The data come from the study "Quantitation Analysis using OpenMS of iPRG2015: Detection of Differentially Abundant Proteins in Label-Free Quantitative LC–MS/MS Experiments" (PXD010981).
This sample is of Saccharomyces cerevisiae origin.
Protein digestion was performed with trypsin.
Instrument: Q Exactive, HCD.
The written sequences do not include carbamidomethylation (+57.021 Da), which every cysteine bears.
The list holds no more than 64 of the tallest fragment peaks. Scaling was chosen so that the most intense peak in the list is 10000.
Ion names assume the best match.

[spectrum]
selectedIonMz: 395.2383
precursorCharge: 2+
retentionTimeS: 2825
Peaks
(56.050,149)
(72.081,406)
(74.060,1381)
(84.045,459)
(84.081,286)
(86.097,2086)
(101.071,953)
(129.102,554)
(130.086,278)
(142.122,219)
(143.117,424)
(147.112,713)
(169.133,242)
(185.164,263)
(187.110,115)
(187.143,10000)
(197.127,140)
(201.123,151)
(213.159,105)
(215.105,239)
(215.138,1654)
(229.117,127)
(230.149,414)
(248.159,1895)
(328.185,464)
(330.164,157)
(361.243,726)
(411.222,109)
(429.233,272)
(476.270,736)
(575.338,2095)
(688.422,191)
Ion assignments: imm V (72.081) | a1 (74.060) | imm K-NH3 (84.081) | imm L/I (86.097) | y1-H2O (129.102) | y1-NH3 (130.086) | y1 (147.112) | int. LV-CO (185.164) | a2 (187.143) | b2-H2O (197.127) | int. DI-CO (201.123) | int. LV (213.159) | b2 (215.138) | int. DI (229.117) | y2-H2O (230.149) | y2 (248.159) | int. LVD (328.185) | int. DIT (330.164) | y3 (361.243) | b4-H2O (411.222) | b4 (429.233) | y4 (476.270) | y5 (575.338) | y6 (688.422)
ID: TLVDITK - 0.75; TIVDLTK - 0.20
I/L variants: identical fragment masses.
Observed mass: 788.462 Da